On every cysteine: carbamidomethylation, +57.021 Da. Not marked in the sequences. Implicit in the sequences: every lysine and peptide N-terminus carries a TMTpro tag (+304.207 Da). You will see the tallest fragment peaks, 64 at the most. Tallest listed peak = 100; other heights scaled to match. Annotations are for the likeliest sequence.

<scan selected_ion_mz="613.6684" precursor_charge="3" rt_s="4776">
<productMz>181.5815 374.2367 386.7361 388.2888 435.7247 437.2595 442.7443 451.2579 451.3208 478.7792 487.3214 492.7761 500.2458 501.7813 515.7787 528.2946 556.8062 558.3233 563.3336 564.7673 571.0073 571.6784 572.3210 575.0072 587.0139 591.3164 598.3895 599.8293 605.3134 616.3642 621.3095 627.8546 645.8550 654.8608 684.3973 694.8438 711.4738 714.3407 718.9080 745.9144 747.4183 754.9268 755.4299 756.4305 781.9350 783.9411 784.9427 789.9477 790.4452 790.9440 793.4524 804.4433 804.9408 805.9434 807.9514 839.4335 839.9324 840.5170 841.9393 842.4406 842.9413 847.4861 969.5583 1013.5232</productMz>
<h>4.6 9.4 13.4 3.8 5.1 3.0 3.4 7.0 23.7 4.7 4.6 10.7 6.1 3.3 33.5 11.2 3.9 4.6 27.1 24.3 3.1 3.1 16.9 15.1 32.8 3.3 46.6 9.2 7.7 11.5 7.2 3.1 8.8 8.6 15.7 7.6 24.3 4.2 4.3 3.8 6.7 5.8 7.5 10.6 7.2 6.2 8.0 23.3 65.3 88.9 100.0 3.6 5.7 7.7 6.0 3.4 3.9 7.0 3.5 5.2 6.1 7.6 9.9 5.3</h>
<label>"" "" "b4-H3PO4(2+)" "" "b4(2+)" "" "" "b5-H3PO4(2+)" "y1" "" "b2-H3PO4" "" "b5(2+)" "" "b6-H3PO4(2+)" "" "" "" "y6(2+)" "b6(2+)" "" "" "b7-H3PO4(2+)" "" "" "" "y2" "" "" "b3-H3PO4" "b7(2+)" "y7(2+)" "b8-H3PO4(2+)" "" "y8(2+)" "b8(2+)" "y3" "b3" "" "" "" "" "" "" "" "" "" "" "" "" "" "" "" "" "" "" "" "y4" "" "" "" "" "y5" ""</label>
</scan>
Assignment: S[+79.9663]LEREEIFK
Conf.: near certain
Monoisotopic mass: 1837.9836 Da; Intensity explained: 36%; Bond coverage: 8 of 8; Taxon: Plasmodium falciparum; Order taken from the database: none

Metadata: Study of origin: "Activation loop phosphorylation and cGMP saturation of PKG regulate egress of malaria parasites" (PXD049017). Source organism: Plasmodium falciparum 3D7. Recorded for this sample: strain: 3D7; material: schizonts; treatment: compound 2 for 2 h then washout for 15 min; extract: phosphopeptides (SMOAC TiO2 and Fe-NTA), high pH reversed-phase fraction; tmt mix: PKG-GFP control, pkg T695A and pkg T695E lines (rapamycin treated), 3 biological x 2 technical replicates; fraction: 4. The proteins were cleaved with trypsin. Data were collected with CID fragmentation on Orbitrap Eclipse.